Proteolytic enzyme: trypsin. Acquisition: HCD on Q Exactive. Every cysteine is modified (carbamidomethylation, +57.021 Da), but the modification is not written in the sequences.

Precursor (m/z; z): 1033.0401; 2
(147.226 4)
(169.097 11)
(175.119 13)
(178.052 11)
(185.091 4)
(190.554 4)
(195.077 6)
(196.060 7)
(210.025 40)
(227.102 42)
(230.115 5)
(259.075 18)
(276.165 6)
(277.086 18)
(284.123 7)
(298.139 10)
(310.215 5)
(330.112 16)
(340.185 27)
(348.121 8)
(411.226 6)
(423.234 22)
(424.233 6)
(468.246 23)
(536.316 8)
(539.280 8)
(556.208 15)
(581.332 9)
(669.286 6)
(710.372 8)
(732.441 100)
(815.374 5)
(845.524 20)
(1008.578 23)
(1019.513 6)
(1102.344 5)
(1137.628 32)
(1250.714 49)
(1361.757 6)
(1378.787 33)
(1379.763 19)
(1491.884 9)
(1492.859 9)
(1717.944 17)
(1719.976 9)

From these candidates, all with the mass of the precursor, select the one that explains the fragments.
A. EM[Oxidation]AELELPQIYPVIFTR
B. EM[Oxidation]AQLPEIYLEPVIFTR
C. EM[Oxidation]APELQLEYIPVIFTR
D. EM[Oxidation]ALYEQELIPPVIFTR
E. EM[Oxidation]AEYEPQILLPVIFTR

Option: C; peptide: EM[Oxidation]APELQLEYIPVIFTR.

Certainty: 99%
Annotation:
169.097	int(AP)
175.119	y1
227.102	int(PE)
259.075	b2-H2O
276.165	y2
277.086	b2
284.123	b3-CH4SO
298.139	int(APE)
310.215	int(IPV)
330.112	b3-H2O
340.185	int(PEL)
348.121	b3
411.226	int(APEL)
423.234	y3
468.246	int(PELQ)
536.316	y4
556.208	b5-H2O
581.332	int(PELQL)
669.286	b6-H2O
710.372	int(PELQLE)
732.441	y6
815.374	b7
845.524	y7
1008.578	y8
1137.628	y9
1250.714	y10
1361.757	y11-NH3
1378.787	y11
1491.884	y12
1717.944	y14